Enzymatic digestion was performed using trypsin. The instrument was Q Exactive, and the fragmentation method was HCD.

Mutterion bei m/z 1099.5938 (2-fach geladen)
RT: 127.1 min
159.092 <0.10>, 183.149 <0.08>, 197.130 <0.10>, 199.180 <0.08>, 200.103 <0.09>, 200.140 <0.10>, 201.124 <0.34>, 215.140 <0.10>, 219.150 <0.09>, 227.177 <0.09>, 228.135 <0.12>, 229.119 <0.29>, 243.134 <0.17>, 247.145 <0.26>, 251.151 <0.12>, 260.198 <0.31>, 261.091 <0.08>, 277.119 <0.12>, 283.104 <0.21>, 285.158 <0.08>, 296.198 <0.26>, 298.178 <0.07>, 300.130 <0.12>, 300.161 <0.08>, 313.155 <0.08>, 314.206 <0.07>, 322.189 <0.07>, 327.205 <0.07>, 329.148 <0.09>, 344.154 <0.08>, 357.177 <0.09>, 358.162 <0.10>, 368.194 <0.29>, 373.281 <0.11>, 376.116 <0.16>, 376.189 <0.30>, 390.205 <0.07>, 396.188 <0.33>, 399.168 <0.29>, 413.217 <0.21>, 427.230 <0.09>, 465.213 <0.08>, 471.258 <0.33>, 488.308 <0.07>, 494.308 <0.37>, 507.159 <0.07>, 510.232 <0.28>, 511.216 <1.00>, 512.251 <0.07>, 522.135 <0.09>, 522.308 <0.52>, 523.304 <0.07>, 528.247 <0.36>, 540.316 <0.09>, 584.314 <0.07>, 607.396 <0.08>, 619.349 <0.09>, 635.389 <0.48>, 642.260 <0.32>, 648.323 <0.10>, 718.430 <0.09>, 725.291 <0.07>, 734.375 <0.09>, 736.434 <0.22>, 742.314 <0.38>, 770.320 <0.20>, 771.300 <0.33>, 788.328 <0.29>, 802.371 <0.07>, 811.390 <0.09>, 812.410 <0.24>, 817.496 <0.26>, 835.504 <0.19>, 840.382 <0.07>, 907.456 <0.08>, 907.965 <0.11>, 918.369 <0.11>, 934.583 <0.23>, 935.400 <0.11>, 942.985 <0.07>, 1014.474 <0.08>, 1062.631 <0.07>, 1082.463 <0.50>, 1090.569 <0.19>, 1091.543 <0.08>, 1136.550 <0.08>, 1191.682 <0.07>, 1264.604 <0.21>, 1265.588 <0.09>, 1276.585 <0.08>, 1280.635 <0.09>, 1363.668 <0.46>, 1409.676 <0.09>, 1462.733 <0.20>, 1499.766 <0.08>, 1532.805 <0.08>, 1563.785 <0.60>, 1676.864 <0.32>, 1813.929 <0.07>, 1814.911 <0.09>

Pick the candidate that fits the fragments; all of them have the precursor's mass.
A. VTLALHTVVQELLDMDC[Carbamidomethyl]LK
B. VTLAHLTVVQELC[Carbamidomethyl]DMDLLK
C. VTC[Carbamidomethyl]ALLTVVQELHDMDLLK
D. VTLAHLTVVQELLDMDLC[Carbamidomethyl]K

VTLAHLTVVQELC[Carbamidomethyl]DMDLLK, labeled B. Match counts for b and y ions: 17 for A, 23 for B, 6 for C and 18 for D.

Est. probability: 99%
Peak identities:
1563.79  y13
522.31  b5
635.39  b6
1363.67  y11
494.31  a5
201.12  b2
1676.86  y14
260.20  y2
296.20  b3-H2O
817.50  b8-H2O
934.58  b9
736.43  b7
1264.60  y10
1462.73  y12
835.50  b8
1090.57  prec-H2O^2+
907.97  y15^2+ isotope
373.28  y3
734.38  y6
718.43  b7-H2O
357.18  VQE internal
619.35  y5
522.14  C[Carbamidomethyl]DMD internal
907.46  y15^2+
1136.55  y9
607.40  a6
1191.68  b11
1813.93  y15
523.30  b10-NH3^2+
322.19  LAH internal
327.21  VVQ internal
942.99  y16^2+
314.21  b3
1062.63  b10
488.31  y4